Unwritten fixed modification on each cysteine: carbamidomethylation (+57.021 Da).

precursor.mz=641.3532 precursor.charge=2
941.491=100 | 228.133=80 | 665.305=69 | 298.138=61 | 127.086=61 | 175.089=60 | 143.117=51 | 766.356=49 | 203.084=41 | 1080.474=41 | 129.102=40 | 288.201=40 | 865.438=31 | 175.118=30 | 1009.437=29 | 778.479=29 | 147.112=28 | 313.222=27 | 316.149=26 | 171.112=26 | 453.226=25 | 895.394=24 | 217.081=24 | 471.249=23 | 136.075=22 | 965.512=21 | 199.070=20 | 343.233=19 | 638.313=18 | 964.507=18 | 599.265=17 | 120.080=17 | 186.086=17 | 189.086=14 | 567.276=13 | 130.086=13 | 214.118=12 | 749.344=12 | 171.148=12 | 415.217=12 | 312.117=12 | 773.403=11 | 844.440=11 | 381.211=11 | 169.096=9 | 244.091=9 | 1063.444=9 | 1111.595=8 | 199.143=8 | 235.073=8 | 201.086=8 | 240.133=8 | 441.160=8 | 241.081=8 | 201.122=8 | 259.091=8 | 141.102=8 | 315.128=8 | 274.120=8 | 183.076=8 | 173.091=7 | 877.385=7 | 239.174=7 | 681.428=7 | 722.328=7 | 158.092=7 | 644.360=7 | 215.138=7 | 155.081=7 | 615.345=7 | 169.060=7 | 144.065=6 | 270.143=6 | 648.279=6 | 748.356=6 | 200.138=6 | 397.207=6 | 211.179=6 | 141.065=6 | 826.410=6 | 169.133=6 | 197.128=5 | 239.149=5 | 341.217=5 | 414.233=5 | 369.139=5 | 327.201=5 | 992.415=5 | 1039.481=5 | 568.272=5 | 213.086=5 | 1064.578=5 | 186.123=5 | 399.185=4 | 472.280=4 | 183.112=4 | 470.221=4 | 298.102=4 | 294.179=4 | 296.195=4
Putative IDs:
1. GIGLPAETAEPVK - 0.99
Elemental formula: C57H96N14O19
Mass error: -4.5 ppm
Backbone bonds with an ion: 9 of 12
Protein match: Titin (Ttn, A2ASS6)
Position in protein: 27068-27080
Taxon: Mus musculus
Observed mass: 1280.692 Da
Order not fixed by the main ion series: G1-I2, T8-A9, P11-V12
Ion assignments: y1-H2O = 129.102; y1-NH3 = 130.086; a2 = 143.117; y1 = 147.112; b2 = 171.112; a3 = 200.138; b3 = 228.133; int(PAE) = 298.138; a4 = 313.222; b4 = 341.217; y3 = 343.233; int(AEPV) = 397.207; int(PAET) = 399.185; int(PAETA) = 470.221; y9^2+ = 471.249; y4 = 472.280; int(PAETAE) = 599.265; y6 = 644.360; y7 = 773.403; y8 = 844.440; y9 = 941.491; y11 = 1111.595

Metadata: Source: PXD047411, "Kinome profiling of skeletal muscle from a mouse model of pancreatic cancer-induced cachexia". Sample origin: Mus musculus. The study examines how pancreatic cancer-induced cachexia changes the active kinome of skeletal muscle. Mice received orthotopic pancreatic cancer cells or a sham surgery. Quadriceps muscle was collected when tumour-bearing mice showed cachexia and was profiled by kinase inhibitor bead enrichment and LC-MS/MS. Conditions of this sample: strain: C57BL/6J; material: quadriceps muscle; extract: multiplexed kinase inhibitor bead enrichment. The protein sample was treated with trypsin for digestion. Instrument and fragmentation method: Q Exactive HF, HCD.